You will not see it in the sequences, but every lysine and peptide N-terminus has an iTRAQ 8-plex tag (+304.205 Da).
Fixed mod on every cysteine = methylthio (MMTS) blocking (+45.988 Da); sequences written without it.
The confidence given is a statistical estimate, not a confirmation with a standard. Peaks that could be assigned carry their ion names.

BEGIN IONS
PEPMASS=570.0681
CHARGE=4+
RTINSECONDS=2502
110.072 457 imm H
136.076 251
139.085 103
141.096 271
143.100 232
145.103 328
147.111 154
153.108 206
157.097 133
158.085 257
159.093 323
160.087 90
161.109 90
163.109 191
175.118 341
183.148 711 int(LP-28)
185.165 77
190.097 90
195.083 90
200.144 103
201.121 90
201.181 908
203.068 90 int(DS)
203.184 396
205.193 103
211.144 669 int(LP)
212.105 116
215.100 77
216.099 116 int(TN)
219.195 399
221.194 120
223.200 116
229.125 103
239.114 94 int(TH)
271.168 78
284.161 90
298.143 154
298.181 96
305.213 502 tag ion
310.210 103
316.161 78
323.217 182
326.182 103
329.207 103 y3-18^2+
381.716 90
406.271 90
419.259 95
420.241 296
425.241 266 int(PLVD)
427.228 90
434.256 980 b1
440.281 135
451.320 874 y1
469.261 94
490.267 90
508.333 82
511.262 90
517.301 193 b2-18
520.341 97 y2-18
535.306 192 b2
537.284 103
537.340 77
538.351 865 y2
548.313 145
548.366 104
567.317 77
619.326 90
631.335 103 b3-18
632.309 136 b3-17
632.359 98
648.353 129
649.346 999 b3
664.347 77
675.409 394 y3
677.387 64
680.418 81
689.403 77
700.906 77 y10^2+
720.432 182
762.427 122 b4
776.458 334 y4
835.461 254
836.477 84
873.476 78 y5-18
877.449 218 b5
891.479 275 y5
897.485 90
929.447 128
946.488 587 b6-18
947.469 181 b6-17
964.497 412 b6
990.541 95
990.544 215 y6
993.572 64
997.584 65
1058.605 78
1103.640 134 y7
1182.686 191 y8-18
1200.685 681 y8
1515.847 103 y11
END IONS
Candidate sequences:
1) ETNLDSLPLVDTHSK [confident]
Monoisotopic mass: 2276.2473 Da | Error: -1.8 ppm | Share of listed intensity explained: 53% | Cleavages seen: 14 of 14 | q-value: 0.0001 | From protein: Vimentin (VIM, P08670) | Residues: 425-439 | Taxon: Homo sapiens | Measured neutral mass: 2276.243 Da | Residues the ladder does not order: none

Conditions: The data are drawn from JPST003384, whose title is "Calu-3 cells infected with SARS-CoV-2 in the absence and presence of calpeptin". Sample: Homo sapiens. Sample conditions: strain: Calu-3; material: cells. Digested with trypsin. Acquisition was done on TripleTOF 5600.